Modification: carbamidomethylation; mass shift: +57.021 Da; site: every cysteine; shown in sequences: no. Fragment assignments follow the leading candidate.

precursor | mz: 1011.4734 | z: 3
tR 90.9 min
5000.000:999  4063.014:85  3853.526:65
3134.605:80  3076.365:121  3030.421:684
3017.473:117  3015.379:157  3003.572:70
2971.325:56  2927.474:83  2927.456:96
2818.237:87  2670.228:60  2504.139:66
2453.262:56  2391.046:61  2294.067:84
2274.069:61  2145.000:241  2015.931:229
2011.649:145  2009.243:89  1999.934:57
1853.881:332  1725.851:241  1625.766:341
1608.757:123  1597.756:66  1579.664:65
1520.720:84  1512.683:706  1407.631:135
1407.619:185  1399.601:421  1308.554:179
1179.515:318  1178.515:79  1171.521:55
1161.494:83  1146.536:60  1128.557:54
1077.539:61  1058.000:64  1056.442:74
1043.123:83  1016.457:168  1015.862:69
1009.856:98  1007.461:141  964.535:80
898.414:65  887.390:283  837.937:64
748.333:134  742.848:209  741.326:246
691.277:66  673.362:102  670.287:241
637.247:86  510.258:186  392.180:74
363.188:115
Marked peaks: {"y3": 363.188, "y4": 510.258, "y5": 670.287, "y6": 741.326, "y8": 1016.457, "y9": 1179.515, "y10": 1308.554, "y11": 1407.619, "y12": 1520.720, "b5": 637.247, "b11": 1399.601, "b12": 1512.683, "b13": 1625.766, "b15": 1853.881, "b17": 2145.000, "b18++": 1146.536, "b21": 2670.228, "y9-H2O": 1161.494, "b12-NH3++": 748.333, "b13-NH3": 1608.757, "b16-NH3": 1999.934, "b18-H2O": 2274.069, "internal YLD": 392.180}
ID: SEQEYKEYLDNLLVEYQFACFSEK
Assignment confidence: 0.98
Calculated mass: 3031.3797 Da
Error: +6.1 ppm
Matched intensity: 45%
Backbone bonds with an ion: 12 of 23
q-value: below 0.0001
Stretches of unproven order: S1-Y5, K6-N11, S22-K24

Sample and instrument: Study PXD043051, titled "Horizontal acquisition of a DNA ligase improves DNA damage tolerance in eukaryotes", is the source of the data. The material is from Adineta vaga. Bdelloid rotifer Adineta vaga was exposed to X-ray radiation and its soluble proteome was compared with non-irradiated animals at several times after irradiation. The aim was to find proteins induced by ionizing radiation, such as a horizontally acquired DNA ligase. Sample conditions: material: whole animal soluble protein extract. The proteins were cleaved with trypsin. The measurements were made on timsTOF Pro.